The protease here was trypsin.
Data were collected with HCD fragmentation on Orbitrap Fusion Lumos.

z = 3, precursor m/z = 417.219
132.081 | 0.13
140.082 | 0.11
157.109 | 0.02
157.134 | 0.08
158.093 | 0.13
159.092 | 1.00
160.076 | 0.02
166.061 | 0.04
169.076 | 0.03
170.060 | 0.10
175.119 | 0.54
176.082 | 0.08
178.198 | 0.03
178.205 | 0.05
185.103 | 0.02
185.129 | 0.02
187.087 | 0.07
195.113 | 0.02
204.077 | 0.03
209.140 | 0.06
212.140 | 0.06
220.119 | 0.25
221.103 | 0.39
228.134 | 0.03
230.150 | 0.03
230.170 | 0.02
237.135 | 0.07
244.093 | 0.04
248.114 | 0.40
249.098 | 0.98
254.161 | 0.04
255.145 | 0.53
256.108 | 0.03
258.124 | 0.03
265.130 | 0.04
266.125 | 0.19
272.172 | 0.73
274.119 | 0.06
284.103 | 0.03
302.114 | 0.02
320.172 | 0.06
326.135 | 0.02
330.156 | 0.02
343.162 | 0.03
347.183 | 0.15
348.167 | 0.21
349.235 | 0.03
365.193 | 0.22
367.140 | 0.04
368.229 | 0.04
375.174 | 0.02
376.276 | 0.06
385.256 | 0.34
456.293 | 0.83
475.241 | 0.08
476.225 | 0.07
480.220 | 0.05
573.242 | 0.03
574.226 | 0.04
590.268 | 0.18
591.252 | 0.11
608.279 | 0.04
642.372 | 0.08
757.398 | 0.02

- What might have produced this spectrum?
  QHVQDWAIPR, probability 99%

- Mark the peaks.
  y(1)-H2O 157.109
int. AI-CO 157.134
y(1)-NH3 158.093
imm(W) 159.092
y(1) 175.119
int. AI 185.129
int. HV-CO 209.140
int. VQ 228.134
int. HV 237.135
int. QD 244.093
b(2)-H2O 248.114
b(2)-NH3 249.098
y(2)-H2O 254.161
y(2)-NH3 255.145
int. WA 258.124
b(2) 266.125
y(2) 272.172
int. DW-CO 274.119
int. DW 302.114
int. VQD 343.162
b(3)-H2O 347.183
b(3)-NH3 348.167
b(3) 365.193
y(3)-NH3 368.229
y(3) 385.256
y(4) 456.293
b(4)-H2O 475.241
b(4)-NH3 476.225
int. HVQD 480.220
b(5)-H2O 590.268
b(5)-NH3 591.252
b(5) 608.279
y(5) 642.372
y(6) 757.398

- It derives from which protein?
  L-gulonolactone oxidase (Gulo, P58710), residues 304 to 313.